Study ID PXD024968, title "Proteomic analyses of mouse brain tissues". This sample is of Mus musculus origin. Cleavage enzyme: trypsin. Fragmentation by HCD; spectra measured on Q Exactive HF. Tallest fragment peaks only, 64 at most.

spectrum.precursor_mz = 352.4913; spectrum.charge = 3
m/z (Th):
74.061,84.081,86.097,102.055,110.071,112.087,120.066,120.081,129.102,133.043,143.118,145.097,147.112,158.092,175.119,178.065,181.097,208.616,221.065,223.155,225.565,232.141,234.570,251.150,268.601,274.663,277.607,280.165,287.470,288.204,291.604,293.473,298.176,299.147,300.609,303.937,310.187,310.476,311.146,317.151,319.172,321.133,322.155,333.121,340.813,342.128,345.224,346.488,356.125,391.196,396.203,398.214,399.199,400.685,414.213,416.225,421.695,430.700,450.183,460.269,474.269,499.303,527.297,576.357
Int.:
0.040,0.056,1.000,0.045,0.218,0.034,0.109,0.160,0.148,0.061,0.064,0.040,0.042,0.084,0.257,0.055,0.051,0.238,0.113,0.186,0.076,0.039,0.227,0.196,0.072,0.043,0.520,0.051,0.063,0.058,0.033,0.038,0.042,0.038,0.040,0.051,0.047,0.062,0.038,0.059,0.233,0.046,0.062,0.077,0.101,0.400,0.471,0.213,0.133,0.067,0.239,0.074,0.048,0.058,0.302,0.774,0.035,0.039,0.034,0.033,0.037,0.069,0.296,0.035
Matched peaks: nothing assigned
Interpretation: not identified
Observed mass: 1054.452 Da